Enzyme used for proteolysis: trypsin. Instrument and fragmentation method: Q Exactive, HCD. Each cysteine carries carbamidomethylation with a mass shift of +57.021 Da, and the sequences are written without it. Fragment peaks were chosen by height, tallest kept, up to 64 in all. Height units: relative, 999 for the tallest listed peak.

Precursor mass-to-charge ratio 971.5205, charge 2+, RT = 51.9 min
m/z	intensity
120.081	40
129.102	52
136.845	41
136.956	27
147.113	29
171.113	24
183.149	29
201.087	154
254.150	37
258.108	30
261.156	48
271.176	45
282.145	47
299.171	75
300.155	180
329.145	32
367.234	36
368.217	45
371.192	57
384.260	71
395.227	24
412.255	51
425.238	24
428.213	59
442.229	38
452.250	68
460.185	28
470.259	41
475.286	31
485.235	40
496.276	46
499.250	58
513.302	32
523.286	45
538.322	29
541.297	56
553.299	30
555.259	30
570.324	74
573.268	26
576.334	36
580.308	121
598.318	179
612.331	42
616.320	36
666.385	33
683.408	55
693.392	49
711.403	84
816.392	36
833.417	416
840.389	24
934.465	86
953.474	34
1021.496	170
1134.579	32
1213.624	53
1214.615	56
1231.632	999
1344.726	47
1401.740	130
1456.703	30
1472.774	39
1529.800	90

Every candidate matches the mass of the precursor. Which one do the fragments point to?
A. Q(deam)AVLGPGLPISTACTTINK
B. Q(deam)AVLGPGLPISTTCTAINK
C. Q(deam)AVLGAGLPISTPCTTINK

Candidate C: Q(deam)AVLGAGLPISTPCTTINK. Matched b and y ions stand at 9 for A, 7 for B and 20 for C.

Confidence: 0.99
Fragment assignments:
129.102,y(1)-H2O
147.113,y(1)
171.113,internal AV
201.087,b(2)
261.156,y(2)
282.145,b(3)-H2O
299.171,internal LGAG
300.155,b(3)
395.227,b(4)-H2O
452.250,b(5)-H2O
460.185,internal TPCT
470.259,b(5)
475.286,y(4)
496.276,internal PISTP
513.302,a(6)
523.286,b(6)-H2O
541.297,b(6)
570.324,a(7)
573.268,internal PCTTI
576.334,y(5)
580.308,b(7)-H2O
598.318,b(7)
616.320,y(11)++
683.408,a(8)
693.392,b(8)-H2O
711.403,b(8)
816.392,y(7)-NH3
833.417,y(7)
934.465,y(8)
1021.496,y(9)
1134.579,y(10)
1213.624,y(11)-H2O
1214.615,y(11)-NH3
1231.632,y(11)
1344.726,y(12)
1401.740,y(13)
1472.774,y(14)
1529.800,y(15)